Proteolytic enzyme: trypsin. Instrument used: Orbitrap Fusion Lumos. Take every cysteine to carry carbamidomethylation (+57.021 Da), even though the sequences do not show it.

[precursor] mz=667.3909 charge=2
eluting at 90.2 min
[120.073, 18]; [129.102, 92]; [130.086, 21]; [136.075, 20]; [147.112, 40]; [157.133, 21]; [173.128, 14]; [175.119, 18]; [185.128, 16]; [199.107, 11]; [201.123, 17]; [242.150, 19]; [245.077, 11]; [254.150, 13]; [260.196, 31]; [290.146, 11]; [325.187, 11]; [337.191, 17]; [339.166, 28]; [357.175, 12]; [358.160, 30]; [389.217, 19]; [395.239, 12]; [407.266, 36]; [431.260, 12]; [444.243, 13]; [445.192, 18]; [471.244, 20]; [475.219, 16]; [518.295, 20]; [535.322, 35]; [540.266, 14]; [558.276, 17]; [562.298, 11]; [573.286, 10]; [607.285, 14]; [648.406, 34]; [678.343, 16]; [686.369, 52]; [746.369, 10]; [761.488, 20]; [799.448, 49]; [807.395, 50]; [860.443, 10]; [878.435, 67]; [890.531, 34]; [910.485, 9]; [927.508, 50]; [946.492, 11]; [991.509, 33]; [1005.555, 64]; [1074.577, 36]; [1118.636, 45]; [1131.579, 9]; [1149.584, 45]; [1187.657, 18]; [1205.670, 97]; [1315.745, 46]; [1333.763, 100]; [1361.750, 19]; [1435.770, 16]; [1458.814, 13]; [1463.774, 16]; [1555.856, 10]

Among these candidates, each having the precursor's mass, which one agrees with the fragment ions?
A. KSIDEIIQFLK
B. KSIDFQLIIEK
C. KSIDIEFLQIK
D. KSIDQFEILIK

KSIDEIIQFLK (A).

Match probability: 99%
Annotation: 147.112 [y1], 260.196 [y2], 407.266 [y3], 535.322 [y4], 648.406 [y5], 761.488 [y6], 890.531 [y7], 1005.555 [y8], 1118.636 [y9], 1205.670 [y10], 444.243 [b4], 573.286 [b5], 686.369 [b6], 799.448 [b7], 927.508 [b8], 1074.577 [b9], 1187.657 [b10], 129.102 [y1-H2O], 130.086 [y1-NH3], 518.295 [y4-NH3], 199.107 [b2-NH3], 910.485 [b8-NH3], 1333.763 [p], 173.128 [internal-SI-CO], 201.123 [internal-SI], 242.150 [internal-IQ], 245.077 [internal-DE], 358.160 [internal-IDE], 389.217 [internal-IQF], 445.192 [internal-SIDE], 471.244 [internal-IDEI]